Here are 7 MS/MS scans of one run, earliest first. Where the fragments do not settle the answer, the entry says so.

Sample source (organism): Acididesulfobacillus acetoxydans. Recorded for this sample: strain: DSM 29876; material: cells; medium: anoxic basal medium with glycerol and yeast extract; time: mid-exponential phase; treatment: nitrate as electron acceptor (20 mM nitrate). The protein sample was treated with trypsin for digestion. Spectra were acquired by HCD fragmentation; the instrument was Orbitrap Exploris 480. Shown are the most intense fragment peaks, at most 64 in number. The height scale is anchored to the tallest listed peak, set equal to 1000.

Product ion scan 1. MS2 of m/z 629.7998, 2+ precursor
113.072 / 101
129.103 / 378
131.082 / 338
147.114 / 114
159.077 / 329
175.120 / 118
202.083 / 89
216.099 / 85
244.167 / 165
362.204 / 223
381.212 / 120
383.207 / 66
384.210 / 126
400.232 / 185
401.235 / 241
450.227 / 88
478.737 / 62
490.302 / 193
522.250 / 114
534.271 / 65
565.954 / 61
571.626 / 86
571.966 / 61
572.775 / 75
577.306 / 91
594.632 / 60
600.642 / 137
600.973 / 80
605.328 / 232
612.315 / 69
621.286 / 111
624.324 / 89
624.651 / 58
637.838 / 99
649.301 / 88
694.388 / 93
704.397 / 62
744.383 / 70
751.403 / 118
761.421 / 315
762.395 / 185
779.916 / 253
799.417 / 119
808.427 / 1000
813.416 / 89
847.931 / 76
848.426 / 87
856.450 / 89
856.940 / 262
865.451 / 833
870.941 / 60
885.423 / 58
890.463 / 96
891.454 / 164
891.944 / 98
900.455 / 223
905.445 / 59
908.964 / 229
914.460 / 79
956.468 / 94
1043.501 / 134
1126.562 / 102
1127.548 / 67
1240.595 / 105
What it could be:
- NTSGHLDEMVR	probable, 90%
Explained intensity: 11%
Interpreted peaks: 175.12 -> y(1) +R | 534.27 -> y(4) +EMV | 649.30 -> y(5) +D | 450.23 -> y(7)++ +HL | 956.47 -> y(8) +G | 478.74 -> y(8)++ | 1043.50 -> y(9) +S | 522.25 -> y(9)++ | 572.78 -> y(10)++ +T | 216.10 -> b(2) +NT | 621.29 -> prec-NH3++

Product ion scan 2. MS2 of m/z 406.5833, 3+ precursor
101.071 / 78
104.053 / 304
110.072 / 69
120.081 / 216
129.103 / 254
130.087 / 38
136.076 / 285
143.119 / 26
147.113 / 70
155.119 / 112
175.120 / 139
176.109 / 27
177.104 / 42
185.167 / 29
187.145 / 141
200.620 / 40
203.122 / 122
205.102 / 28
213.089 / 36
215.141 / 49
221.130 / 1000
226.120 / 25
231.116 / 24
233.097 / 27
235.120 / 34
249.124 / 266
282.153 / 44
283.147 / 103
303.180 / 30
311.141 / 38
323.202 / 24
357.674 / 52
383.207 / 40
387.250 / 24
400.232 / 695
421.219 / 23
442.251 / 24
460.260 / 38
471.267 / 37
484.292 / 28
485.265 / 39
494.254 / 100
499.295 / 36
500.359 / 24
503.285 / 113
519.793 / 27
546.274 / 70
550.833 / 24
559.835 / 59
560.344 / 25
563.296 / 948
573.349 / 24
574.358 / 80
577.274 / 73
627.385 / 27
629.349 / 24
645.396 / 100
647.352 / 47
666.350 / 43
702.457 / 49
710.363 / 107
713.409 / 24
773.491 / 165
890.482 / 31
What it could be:
- KVMTIAGLKEK	likely, 70%
- VMTIAGLKEKK	unlikely, 20%
Interpreted peaks under the best match: 147.11 -> y(1) +K | 574.36 -> y(5) | 645.40 -> y(6) +A | 323.20 -> y(6)++ | 460.26 -> b(4) | 573.35 -> b(5) +I | 129.10 -> y(1)-H2O | 130.09 -> y(1)-NH3 | 627.39 -> y(6)-H2O | 442.25 -> b(4)-H2O | 104.05 -> imm. M

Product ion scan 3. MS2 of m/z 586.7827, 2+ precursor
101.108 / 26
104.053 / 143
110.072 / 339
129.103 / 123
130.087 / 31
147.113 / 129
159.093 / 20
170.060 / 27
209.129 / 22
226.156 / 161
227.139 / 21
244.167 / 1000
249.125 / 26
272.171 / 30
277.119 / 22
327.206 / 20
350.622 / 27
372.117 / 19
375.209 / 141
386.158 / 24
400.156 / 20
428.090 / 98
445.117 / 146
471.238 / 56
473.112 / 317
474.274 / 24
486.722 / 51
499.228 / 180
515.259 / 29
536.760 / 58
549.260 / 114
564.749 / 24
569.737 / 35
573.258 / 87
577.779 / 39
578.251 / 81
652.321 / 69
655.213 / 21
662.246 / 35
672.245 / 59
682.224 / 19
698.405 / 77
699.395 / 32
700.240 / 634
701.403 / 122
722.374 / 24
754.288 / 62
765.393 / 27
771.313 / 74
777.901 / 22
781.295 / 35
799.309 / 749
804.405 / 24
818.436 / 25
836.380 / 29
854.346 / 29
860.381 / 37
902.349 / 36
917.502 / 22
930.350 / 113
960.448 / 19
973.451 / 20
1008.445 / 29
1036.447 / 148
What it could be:
- EFMIHNEPR	probable, 90%
Explained intensity: 11%
Interpreted peaks: 272.17 -> y(2) +PR | 515.26 -> y(4) +NE | 652.32 -> y(5) +H | 765.39 -> y(6) +I | 277.12 -> b(2) +EF | 249.13 -> a(2) | 577.78 -> prec-H2O++ | 104.05 -> imm. M | 110.07 -> imm. H

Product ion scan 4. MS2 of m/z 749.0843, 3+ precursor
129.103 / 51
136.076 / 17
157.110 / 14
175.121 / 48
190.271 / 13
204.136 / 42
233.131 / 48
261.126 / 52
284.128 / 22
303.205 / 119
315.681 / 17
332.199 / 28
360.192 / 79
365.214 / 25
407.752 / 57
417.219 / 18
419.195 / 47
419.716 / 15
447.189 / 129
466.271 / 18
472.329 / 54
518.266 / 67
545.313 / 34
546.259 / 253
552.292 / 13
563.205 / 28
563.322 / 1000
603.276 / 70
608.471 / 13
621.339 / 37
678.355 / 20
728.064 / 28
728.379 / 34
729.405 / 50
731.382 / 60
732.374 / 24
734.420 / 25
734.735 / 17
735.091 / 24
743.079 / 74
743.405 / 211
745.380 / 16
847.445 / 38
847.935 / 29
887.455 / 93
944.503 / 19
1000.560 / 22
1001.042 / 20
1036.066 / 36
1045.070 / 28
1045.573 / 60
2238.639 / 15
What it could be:
- RPAPHAVVSTAQTDRADILAR	probable, 90%
Explained intensity: 22%
Interpreted peaks: 175.12 -> y(1) +R | 472.33 -> y(4) +ILA | 407.75 -> y(7)++ +RAD | 1045.07 -> y(20)++ | 315.68 -> b(6)++ | 365.21 -> b(7)++ +V | 887.46 -> b(17)++ | 1000.56 -> b(19)++ +IL | 1036.07 -> b(20)++ +A | 157.11 -> y(1)-H2O | 743.08 -> prec-H2O+++ | 743.41 -> prec-NH3+++ | 1045.57 -> y(20)++ isotope

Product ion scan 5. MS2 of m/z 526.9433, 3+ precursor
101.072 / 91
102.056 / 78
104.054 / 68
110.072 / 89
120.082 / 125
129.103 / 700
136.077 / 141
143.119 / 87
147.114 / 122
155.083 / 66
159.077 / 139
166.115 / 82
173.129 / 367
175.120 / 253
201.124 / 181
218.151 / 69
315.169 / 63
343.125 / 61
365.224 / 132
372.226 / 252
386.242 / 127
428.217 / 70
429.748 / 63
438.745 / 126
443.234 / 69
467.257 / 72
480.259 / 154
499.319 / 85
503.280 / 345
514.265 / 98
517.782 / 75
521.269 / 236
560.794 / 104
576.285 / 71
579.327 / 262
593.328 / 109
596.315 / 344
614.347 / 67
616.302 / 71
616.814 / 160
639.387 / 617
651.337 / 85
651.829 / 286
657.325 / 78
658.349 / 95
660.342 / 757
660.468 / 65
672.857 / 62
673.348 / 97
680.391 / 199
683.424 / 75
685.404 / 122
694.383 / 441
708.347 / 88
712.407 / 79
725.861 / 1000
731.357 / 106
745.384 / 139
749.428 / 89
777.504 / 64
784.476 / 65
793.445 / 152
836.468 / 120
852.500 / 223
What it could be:
- KMQADFEGVLERR	confident, 99%
Explained intensity: 38%
Interpreted peaks: 175.12 -> y(1) +R | 166.12 -> y(2)++ +R | 365.22 -> y(6)++ | 429.75 -> y(7)++ +E | 503.28 -> y(8)++ +F | 560.79 -> y(9)++ +D | 596.32 -> y(10)++ +A | 660.34 -> y(11)++ +Q | 725.86 -> y(12)++ +M | 443.23 -> y(3)-NH3 | 712.41 -> y(6)-NH3 | 651.34 -> y(11)-H2O++ | 651.83 -> y(11)-NH3++ | 521.27 -> prec-NH3+++ | 101.07 -> imm. Q | 102.06 -> imm. E | 104.05 -> imm. M | 120.08 -> imm. F

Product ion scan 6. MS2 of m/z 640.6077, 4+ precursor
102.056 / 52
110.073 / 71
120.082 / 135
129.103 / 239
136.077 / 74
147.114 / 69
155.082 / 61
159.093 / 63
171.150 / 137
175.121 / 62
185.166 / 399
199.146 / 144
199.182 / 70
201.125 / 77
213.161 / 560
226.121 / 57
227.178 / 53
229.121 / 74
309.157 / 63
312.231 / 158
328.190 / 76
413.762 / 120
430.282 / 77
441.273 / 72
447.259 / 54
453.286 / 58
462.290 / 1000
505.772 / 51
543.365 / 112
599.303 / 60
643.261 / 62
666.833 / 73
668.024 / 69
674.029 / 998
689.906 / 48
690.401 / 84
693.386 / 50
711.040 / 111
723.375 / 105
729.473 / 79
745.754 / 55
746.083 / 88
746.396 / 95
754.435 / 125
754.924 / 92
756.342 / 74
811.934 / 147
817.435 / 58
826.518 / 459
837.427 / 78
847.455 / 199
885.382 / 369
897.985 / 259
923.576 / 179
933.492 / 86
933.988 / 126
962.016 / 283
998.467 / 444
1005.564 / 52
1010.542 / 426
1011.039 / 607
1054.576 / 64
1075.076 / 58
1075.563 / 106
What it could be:
- VLVVEPGATADEVGRELASQHLIR	probable, 90%
Explained intensity: 44%
Interpreted peaks: 175.12 -> y(1) +R | 689.91 -> y(12)++ | 754.44 -> y(13)++ +E | 847.46 -> y(15)++ +AD | 897.99 -> y(16)++ +T | 962.02 -> y(18)++ +GA | 1010.54 -> y(19)++ +P | 674.03 -> y(19)+++ | 213.16 -> b(2) +VL | 312.23 -> b(3) +V | 811.93 -> b(16)++ | 185.17 -> a(2) | 226.12 -> int(PGA) | 328.19 -> int(VVE) | 441.27 -> int(LVVE) | 102.06 -> imm. E | 110.07 -> imm. H | 1011.04 -> y(19)++ isotope
Probable co-eluting peptide: SASMHELELPPSVLAIAR (3+, m/z 641.02): 430.28 -> y(4) | 543.37 -> y(5) | 643.26 -> b(6) | 729.47 -> y(7) | 756.34 -> b(7) | 826.52 -> y(8) | 885.38 -> b(8) | 923.58 -> y(9) | 998.47 -> b(9)

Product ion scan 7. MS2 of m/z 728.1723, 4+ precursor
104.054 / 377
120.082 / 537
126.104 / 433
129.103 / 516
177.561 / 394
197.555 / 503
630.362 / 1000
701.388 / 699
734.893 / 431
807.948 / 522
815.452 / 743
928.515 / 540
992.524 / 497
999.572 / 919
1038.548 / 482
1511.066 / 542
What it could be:
- IASITDVIKEIASQTNLLALNAAIEAAR	possible, 60%
Interpreted peaks: 630.36 -> y(6) | 701.39 -> y(7) +A | 815.45 -> y(8) +N | 928.52 -> y(9) +L | 999.57 -> y(10) +A